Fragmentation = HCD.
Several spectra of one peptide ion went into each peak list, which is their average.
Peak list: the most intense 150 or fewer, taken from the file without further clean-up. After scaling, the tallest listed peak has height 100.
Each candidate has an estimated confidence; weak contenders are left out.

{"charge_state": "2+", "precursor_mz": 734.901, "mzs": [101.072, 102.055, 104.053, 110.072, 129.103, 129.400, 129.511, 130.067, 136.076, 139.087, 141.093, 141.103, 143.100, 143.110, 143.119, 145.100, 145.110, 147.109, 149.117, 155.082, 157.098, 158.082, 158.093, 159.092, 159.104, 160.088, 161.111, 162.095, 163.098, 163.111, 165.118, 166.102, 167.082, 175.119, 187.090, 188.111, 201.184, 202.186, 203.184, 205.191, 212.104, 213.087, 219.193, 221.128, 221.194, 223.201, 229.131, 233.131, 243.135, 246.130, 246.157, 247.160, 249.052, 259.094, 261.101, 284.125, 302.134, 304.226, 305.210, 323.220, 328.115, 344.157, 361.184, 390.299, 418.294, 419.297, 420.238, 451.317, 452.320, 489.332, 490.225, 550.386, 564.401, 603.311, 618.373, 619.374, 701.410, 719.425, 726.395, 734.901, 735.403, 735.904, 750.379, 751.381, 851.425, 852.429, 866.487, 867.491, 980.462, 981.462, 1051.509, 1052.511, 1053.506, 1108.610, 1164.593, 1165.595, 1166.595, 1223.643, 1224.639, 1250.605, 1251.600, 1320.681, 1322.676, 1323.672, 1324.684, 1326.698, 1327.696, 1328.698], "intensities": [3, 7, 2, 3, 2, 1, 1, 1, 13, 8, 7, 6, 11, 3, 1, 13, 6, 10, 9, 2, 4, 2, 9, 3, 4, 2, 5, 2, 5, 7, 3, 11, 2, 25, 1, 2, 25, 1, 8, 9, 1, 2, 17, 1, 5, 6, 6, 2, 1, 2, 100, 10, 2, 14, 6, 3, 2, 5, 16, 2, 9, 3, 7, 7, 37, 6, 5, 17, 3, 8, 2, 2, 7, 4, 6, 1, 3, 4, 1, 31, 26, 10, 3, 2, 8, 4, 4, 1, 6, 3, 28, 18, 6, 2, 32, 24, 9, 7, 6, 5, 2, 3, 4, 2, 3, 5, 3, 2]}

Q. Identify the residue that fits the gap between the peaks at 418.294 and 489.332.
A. A residue mass of 71.037, that of alanine (A), matches the observed gap of 71.038.

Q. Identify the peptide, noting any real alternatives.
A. {"(itraq8)-IAETFLEDAR": "99%"}

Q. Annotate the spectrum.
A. imm. E = 102.055 | y1-NH3 = 158.093 | y1 = 175.119 | y2-NH3 = 229.131 | int(LE) = 243.135 | y2 = 246.157 | y2 M+1 = 247.160 | int(AET-H2O) = 284.125 | int(AET) = 302.134 | whole tag = 305.210 | y3-NH3 = 344.157 | y3 = 361.184 | a1 = 390.299 | b1 = 418.294 | b1 M+1 = 419.297 | b2 = 489.332 | y4 = 490.225 | y5 = 603.311 | b3 = 618.373 | b3 M+1 = 619.374 | b4-H2O = 701.410 | b4 = 719.425 | parent-NH3²⁺ = 726.395 | parent²⁺ = 734.901 | parent²⁺ M+1 = 735.403 | parent²⁺ M+2 = 735.904 | y6 = 750.379 | y6 M+1 = 751.381 | y7 = 851.425 | y7 M+1 = 852.429 | b5 = 866.487 | b5 M+1 = 867.491 | y8 = 980.462 | y8 M+1 = 981.462 | y9 = 1051.509 | y9 M+1 = 1052.511 | y9 M+2 = 1053.506 | b7 = 1108.610 | b8 = 1223.643 | b8 M+1 = 1224.639

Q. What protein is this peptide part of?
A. Purine nucleoside phosphorylase DeoD-type (deoD, P0ABP8), residues 29 to 38.